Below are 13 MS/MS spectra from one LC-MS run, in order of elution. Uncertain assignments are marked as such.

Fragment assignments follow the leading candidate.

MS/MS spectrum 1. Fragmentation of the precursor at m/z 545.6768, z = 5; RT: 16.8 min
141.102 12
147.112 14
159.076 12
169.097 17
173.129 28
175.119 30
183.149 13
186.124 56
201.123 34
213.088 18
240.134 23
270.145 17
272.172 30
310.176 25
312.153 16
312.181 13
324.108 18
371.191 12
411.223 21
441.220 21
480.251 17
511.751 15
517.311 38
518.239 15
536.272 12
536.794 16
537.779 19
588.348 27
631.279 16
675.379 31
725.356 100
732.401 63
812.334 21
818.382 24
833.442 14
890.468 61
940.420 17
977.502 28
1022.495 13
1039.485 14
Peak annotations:
- y1 +R, 175.119
- y2 +H, 312.181
- y3 +E, 441.220
- y8, 1022.495
- y8++, 511.751
- b2 +RS[Phospho], 324.108
- b9++, 537.779
- y12-NH3++, 725.356
Candidate: RS[Phospho]PVSTRPLPSTSQKPIENQEHR
Confidence in the match: 70%
Competing matches: none of these (30%)

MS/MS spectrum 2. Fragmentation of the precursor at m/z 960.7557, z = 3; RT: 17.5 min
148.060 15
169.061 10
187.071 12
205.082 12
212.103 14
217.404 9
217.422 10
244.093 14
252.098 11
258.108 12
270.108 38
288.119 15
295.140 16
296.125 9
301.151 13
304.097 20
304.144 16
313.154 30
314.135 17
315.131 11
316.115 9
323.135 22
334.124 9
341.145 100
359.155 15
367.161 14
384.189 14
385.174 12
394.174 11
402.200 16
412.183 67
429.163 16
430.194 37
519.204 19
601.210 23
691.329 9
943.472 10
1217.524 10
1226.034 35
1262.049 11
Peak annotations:
- y1 +E, 148.060
- y2 +G, 205.082
- y3 +E, 334.124
- y5 +AN, 519.204
- y23++, 1226.034
- b2 +EG, 187.071
- b3 +T, 288.119
- b4 +A, 359.155
- b5 +A, 430.194
- y3-H2O, 316.115
- y23-NH3++, 1217.524
- b2-H2O, 169.061
- b3-H2O, 270.108
- b4-H2O, 341.145
- b5-H2O, 412.183
- a5, 402.200
- internal-NE, 244.093
- internal-PSE-H2O, 296.125
- internal-GTAA, 301.151
- internal-PSE, 314.135
- internal-ANE, 315.131
- internal-APSE, 385.174
- internal-PSEN[Deamidated], 429.163
- internal-PSEN[Deamidated]GD, 601.210
Candidate: EGTAAPSEN[Deamidated]GDTKTEEAQKTESVANEGE
Confidence in the match: 85%
Competing matches: EGTAAPSENGDTKTEEAQ[Deamidated]KTESVANEGE (5%)

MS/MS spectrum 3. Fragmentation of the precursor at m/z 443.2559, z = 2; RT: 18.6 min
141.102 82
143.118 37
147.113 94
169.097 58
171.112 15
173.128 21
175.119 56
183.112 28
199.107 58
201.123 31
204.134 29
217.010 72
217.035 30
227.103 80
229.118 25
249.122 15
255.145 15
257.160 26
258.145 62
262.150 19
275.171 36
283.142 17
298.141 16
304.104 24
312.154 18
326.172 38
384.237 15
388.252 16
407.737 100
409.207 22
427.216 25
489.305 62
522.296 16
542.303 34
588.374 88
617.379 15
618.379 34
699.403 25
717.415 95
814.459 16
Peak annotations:
- y1 +K, 147.113
- y2 +Q, 275.171
- y3 +I, 388.252
- y4 +T, 489.305
- y5 +V, 588.374
- y6 +E, 717.415
- y7 +P, 814.459
- y7++, 407.737
- b2 +AP, 169.097
- b3 +E, 298.141
- y2-H2O, 257.160
- y2-NH3, 258.145
- y6-H2O, 699.403
- a2, 141.102
- internal-VT-CO, 173.128
- internal-VT-H2O, 183.112
- internal-PE-CO, 199.107
- internal-VT, 201.123
- internal-PE, 227.103
- internal-EV, 229.118
- internal-PEV, 326.172
- internal-PEVT, 427.216
Candidate: APEVTIQK
Confidence in the match: 99%
Competing matches: none

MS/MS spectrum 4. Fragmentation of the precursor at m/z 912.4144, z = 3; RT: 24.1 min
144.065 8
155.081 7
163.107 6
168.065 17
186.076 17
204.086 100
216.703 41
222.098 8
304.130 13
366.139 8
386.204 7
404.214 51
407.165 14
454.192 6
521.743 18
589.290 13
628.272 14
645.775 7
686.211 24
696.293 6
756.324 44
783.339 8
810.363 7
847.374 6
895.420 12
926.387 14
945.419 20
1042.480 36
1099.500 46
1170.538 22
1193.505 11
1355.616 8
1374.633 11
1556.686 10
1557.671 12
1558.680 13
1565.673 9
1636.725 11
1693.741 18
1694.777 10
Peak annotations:
- y11, 1042.480
- y11++, 521.743
- y12 +G, 1099.500
- y13 +A, 1170.538
- y15 +GF, 1374.633
- b8, 756.324
- b10 +P[Oxidation]G, 926.387
- b13 +PP[Oxidation]G, 1193.505
- b14++ +P, 645.775
- b17 +AGF, 1565.673
- b17++, 783.339
- b18 +A, 1636.725
- b19 +G, 1693.741
- b19++, 847.374
- y19-H2O, 1694.777
- b18-NH3++, 810.363
Candidate: GAP[Oxidation]GDRGEP[Oxidation]GPP[Oxidation]GPAGFAGP[Oxidation]P[Oxidation]GADGQP[Oxidation]GAK
Confidence in the match: 35%
Competing matches: none of these (65%)

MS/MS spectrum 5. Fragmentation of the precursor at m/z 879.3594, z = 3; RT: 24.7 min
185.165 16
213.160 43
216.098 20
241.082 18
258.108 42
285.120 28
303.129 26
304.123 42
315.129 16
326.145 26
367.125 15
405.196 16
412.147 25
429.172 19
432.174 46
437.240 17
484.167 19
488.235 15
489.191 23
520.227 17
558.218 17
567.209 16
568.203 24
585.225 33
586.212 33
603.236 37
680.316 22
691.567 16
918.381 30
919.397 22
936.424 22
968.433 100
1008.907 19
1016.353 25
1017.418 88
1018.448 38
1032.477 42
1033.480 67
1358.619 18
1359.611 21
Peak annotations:
- y3 +EEK, 405.196
- y4 +D, 520.227
- y9, 1016.353
- y10++ +V, 558.218
- y18++, 1017.418
- b3 +SSQ, 303.129
- b4 +E, 432.174
- b5 +G, 489.191
- b6 +N, 603.236
- y9-H3PO4, 918.381
- y18-H3PO4++, 968.433
- y18-NH3++, 1008.907
- b3-H2O, 285.120
- b6-H2O, 585.225
- b6-NH3, 586.212
- internal-SQ, 216.098
- internal-QE, 258.108
- internal-QEG, 315.129
- internal-QEGN, 429.172
- internal-PPLE, 437.240
Candidate: SSQEGNPPLEEESHVGT[Phospho]GNSDEEK
Confidence in the match: 50%
Competing matches: SSQEGNPPLEEESHVGTGNS[Phospho]DEEK (35%); none of these (15%)

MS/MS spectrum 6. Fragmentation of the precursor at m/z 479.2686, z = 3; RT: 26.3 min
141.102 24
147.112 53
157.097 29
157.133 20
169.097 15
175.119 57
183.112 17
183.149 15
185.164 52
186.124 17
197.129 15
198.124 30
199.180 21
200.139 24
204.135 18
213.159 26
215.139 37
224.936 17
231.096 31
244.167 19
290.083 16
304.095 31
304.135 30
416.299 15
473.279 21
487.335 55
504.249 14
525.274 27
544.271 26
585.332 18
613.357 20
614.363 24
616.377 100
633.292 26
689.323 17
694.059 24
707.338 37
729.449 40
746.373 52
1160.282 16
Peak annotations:
- y1 +K, 147.112
- y3 +IR, 416.299
- y4 +A, 487.335
- y4++, 244.167
- y5 +E, 616.377
- y6 +L, 729.449
- b2 +GK, 186.124
- b5 +TE[Carbamidomethyl]A, 544.271
- b6 +Y, 707.338
- y3-NH3++, 200.139
- y8-H2O++, 473.279
- b2-NH3, 169.097
- b6-H2O, 689.323
Candidate: GKTE[Carbamidomethyl]AYLEAIRK
Confidence in the match: 35%
Competing matches: [Carbamidomethyl]-GKTEAYLEAIRK (5%); none of these (60%)

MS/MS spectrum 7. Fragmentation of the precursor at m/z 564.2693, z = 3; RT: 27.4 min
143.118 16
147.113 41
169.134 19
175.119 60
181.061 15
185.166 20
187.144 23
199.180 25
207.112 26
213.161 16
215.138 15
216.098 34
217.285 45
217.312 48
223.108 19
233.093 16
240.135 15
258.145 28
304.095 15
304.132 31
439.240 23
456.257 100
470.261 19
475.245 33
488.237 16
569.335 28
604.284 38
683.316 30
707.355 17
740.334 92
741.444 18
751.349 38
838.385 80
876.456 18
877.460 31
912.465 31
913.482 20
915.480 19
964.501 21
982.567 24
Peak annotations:
- y1 +R, 175.119
- y3 +YH, 475.245
- y4 +E, 604.284
- y5 +F, 751.349
- y6 +S, 838.385
- b3 +[Carbamidomethyl]-RPQ, 439.240
- b5 +ED, 683.316
- b6 +G, 740.334
- internal-GIS-H2O, 240.135
- internal-GIS, 258.145
Candidate: [Carbamidomethyl]-RPQEDGISFEYHR
Confidence in the match: 70%
Competing matches: none of these (30%)

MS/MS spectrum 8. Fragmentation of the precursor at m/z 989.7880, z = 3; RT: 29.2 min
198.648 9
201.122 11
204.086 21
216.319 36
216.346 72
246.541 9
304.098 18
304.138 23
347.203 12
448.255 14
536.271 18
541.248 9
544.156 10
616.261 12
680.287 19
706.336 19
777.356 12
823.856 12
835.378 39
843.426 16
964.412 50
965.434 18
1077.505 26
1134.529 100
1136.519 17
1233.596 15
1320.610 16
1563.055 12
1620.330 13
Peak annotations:
- y3 +TAR, 347.203
- y4 +T, 448.255
- y6 +EE, 706.336
- y7 +E, 835.378
- y8 +E, 964.412
- y9 +L, 1077.505
- y10 +G, 1134.529
- y11 +V, 1233.596
- y12 +S, 1320.610
- b2 +LS, 201.122
- b9, 843.426
- b17++, 823.856
Candidate: LSGGPSTSRPSSSTDNDSVGLEEEETTAR as its M+1 isotope
Confidence in the match: 90%
Competing matches: none

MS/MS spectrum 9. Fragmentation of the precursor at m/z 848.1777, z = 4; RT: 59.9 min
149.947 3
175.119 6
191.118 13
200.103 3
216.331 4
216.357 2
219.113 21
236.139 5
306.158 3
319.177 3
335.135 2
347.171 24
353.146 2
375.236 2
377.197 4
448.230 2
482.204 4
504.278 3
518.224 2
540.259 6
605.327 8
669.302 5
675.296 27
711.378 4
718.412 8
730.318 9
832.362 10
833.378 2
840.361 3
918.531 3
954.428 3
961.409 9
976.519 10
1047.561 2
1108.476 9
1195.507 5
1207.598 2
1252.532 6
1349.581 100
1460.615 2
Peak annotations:
- y1 +R, 175.119
- y3 +TV, 375.236
- y4 +E, 504.278
- y5 +T, 605.327
- y6 +L, 718.412
- y8 +SL, 918.531
- y9 +E, 1047.561
- y22++, 1207.598
- b7, 711.378
- b10 +PPA, 976.519
Candidate: ALDRPASPPAPGGSQQRPEEETAESLLTETVR
Confidence in the match: 90%
Competing matches: none

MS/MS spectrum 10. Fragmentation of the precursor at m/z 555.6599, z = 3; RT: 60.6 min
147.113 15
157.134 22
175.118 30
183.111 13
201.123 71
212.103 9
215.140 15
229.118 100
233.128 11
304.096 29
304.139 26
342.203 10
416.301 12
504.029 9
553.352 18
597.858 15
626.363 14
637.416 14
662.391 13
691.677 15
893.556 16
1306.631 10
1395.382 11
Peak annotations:
- y1 +K, 147.113
- y3 +LR, 416.301
- y4 +H, 553.352
- y7 +INI, 893.556
- y10++ +PGF, 597.858
- y11++ +G, 626.363
- b2 +VE, 229.118
- b3 +I, 342.203
- a2, 201.123
- internal-GPG, 212.103
Candidate: VEIAGPGFINIHLRK as its M+1 isotope
Confidence in the match: 99%
Competing matches: none

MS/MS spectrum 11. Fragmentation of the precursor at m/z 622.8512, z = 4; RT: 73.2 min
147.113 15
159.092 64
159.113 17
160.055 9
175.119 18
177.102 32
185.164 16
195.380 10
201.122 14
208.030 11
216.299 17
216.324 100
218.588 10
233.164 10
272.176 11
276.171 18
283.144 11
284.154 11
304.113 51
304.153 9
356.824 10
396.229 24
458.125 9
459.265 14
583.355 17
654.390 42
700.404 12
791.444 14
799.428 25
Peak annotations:
- y1 +R, 175.119
- y5, 459.265
- y7 +LQ, 700.404
- y14++, 799.428
- b5, 583.355
- b6 +A, 654.390
- b7 +H, 791.444
- b7++, 396.229
Candidate: VREVVAHVLEQERELLQGVGAR as its M+1 isotope
Confidence in the match: 90%
Competing matches: none

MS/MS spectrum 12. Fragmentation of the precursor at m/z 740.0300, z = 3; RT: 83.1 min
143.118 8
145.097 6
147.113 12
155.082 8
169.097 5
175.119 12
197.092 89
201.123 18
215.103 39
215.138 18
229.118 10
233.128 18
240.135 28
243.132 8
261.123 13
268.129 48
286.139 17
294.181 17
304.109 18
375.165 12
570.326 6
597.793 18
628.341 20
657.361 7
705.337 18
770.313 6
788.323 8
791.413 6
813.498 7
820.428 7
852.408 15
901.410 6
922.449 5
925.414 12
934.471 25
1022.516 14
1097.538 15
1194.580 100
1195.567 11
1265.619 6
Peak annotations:
- y1 +K, 147.113
- y7, 852.408
- y9 +GI, 1022.516
- b6, 705.337
- b8 +YG, 925.414
- b17++, 922.449
Candidate: RAN[Deamidated]NTFYGLSAGIFTNDIDK
Confidence in the match: 40%
Competing matches: RANN[Deamidated]TFYGLSAGIFTNDIDK (30%); none of these (30%)

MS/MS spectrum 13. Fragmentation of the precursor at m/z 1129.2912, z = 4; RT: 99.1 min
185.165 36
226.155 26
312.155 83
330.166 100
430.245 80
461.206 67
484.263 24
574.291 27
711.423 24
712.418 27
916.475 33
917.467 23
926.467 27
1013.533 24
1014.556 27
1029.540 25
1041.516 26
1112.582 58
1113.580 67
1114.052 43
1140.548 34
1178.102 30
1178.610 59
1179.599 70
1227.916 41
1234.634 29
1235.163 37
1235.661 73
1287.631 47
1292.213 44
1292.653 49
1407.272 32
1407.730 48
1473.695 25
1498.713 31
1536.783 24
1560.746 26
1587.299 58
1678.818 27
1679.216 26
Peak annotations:
- y4, 484.263
- y8, 926.467
- y11 +FVD, 1287.631
- y13 +SW, 1560.746
- b3 +DTL, 330.166
- b4 +M, 461.206
- b5 +I, 574.291
- b3-H2O, 312.155
Candidate: DTLMITGTPEVTC[Carbamidomethyl]VVVNVGHDNPEVQFSWFVDDVEVHTAR as its M+1 isotope
Confidence in the match: 65%
Competing matches: DTLMITGTPEVTC[Carbamidomethyl]VVVNVGHDN[Deamidated]PEVQFSWFVDDVEVHTAR (10%); DTLMITGTPEVTC[Carbamidomethyl]VVVN[Deamidated]VGHDNPEVQFSWFVDDVEVHTAR (10%); none of these (15%)

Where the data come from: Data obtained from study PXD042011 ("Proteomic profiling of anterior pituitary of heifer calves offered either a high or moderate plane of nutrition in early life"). Taxonomy: Bos taurus. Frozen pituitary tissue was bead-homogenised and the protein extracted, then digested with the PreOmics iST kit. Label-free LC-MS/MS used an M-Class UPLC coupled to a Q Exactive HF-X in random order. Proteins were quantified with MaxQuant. Conditions of this sample: material: anterior pituitary; time: 21 weeks of age. The enzyme used for digestion was trypsin. How were the ions fragmented? By HCD.